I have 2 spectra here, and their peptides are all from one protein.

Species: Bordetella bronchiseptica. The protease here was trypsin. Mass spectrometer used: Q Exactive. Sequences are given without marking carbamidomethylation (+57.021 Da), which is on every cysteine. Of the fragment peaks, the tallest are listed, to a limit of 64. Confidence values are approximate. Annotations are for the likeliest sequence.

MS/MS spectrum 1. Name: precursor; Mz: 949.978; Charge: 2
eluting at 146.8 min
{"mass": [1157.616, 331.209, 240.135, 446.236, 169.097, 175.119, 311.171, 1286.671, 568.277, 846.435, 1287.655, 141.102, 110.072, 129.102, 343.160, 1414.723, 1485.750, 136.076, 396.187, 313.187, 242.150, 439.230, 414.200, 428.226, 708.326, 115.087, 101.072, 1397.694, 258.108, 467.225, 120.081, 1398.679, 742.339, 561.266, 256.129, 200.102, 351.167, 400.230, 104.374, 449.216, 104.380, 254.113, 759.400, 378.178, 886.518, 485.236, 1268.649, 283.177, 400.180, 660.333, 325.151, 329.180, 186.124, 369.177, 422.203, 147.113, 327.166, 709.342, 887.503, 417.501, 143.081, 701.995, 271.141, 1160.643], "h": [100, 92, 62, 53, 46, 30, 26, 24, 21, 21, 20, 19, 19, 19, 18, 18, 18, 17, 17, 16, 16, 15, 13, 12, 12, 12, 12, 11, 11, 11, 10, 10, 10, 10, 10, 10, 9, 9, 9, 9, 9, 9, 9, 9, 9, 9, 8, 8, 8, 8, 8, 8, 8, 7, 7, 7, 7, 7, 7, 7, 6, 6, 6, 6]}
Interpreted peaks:
y_11: 1157.62
y_3: 331.21
internal-PAA: 240.14
y_4: 446.24
internal-PA: 169.10
y_1: 175.12
internal-PAAA: 311.17
y_12: 1286.67
internal-PAAAQE: 568.28
y_8: 846.44
internal-PA-CO: 141.10
b_4: 343.16
y_13: 1414.72
y_14: 1485.75
b_5-H2O: 396.19
internal-PAAAQ: 439.23
b_5: 414.20
y_4-H2O: 428.23
internal-AA-CO: 115.09
Q immonium: 101.07
y_13-NH3: 1397.69
internal-QE: 258.11
b_6-H2O: 467.23
b_8: 742.34
y_5: 561.27
internal-SPA: 256.13
internal-AQ: 200.10
b_3-H2O: 254.11
y_7: 759.40
b_6: 485.24
y_12-H2O: 1268.65
internal-AAQE: 400.18
y_6: 660.33
b_4-H2O: 325.15
internal-SPAA: 327.17
internal-AA: 143.08
internal-AAQ: 271.14
Shortlist:
1) SSPAAAQEPTLSVVDN(+0.98)GVR (99%)

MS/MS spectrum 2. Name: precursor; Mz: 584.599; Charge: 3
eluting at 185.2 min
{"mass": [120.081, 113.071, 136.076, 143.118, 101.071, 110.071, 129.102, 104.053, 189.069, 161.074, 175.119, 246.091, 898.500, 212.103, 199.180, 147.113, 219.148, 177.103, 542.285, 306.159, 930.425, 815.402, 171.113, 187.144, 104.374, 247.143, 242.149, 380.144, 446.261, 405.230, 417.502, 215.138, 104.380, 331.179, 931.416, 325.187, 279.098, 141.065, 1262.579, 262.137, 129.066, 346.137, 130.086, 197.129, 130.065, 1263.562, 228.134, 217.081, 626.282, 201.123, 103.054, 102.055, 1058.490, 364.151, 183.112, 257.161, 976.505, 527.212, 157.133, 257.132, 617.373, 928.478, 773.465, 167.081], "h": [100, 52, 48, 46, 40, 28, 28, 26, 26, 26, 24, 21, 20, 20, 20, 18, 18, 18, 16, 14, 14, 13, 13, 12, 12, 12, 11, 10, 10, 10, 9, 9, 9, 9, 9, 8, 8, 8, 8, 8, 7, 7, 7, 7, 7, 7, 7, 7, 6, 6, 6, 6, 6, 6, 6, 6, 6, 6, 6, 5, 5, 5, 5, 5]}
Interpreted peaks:
F immonium: 120.08
Q immonium: 101.07
H immonium: 110.07
M immonium: 104.05
b_2: 189.07
a_2: 161.07
y_1: 175.12
b_3: 246.09
y_4: 542.29
y_2: 306.16
y_7: 930.43
y_6: 815.40
y_3: 405.23
y_10: 1262.58
y_8: 1058.49
Shortlist:
1) GMGIMGFQDCLHVMR (99%)

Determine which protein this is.
Ribonucleoside-diphosphate reductase (L490_4198, A0ABR4RHX3).

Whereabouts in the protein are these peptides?
SSPAAAQEPTLSVVDNGVR (143-161), GMGIMGFQDCLHVMR (664-678).

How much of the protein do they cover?
34 of its 975 residues (3%).